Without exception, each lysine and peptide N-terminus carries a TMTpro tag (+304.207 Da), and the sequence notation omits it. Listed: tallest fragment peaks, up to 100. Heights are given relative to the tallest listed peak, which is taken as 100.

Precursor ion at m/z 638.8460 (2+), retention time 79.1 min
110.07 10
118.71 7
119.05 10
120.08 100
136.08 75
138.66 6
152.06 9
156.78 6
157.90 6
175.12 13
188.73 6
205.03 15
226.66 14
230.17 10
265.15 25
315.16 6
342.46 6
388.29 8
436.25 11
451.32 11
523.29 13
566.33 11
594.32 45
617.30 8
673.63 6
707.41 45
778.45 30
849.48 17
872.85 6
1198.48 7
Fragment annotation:
120.08: imm. F
136.08: imm. Y
265.15: y2
436.25: b1
523.29: b2
566.33: a3
594.32: b3
707.41: b4
778.45: b5
849.48: b6
Sequence: MSALAAYFV, probability 99%
Modified residues: only the fixed ones
Chemical formula: C54[13C]7H94N10[15N]2O15S
Error: -6.5 ppm
Intensity explained: 69%
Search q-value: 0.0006
Protein: DNA topoisomerase 3-beta-1 (TOP3B, O95985)
Residues: 854-862
Organism: Homo sapiens
Residues whose order the peaks leave open: F8-V9

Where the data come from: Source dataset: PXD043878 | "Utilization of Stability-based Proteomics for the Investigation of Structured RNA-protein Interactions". The sample was taken from Homo sapiens. The sample: strain: LNCaP; material: nuclear lysate. Digestion protease: trypsin. Peptides were fragmented with HCD and the spectra were recorded on Orbitrap Exploris 480.